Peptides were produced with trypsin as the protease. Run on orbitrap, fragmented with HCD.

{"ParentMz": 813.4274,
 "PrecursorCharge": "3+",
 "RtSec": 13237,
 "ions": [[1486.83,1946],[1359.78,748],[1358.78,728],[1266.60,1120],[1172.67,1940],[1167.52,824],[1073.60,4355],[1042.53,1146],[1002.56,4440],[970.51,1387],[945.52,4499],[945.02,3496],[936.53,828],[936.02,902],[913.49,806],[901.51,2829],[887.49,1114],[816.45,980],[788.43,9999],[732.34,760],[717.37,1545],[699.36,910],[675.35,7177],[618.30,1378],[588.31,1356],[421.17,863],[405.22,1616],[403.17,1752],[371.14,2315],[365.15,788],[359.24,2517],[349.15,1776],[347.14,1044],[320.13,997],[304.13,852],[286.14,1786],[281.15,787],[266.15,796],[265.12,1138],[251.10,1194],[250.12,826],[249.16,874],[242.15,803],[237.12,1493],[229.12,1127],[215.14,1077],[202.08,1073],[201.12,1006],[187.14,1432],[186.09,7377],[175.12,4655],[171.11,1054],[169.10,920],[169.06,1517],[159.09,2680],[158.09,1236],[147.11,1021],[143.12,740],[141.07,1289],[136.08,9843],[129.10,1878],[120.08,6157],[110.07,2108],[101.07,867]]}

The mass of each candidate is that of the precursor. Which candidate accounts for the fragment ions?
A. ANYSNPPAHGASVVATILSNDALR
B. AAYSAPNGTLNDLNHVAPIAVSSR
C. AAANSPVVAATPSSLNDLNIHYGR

A, ANYSNPPAHGASVVATILSNDALR.

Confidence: very likely
Peaks accounted for:
y1 +R: 175.12
y3 +AL: 359.24
y5 +ND: 588.31
y6 +S: 675.35
y7 +L: 788.43
y8 +I: 901.51
y9 +T: 1002.56
y10 +A: 1073.60
y11 +V: 1172.67
y13 +SV: 1358.78
y15 +GA: 1486.83
y19^2+: 945.02
b2 +AN: 186.09
b3 +Y: 349.15
b12: 1167.52
b13 +V: 1266.60
y18-H2O^2+: 887.49
y19-H2O^2+: 936.02
b2-NH3: 169.06
a2: 158.09
int(VA-CO): 143.12
int(PA): 169.10
int(VA): 171.11
int(TI-CO): 187.14
int(LS): 201.12
int(SN): 202.08
int(TI): 215.14
int(YS): 251.10
int(PPA): 266.15
int(NYS-H2O): 347.14
int(NYS): 365.15
immonium H: 110.07
immonium Y: 136.08
y19^2+ M+1: 945.52
y13 M+1: 1359.78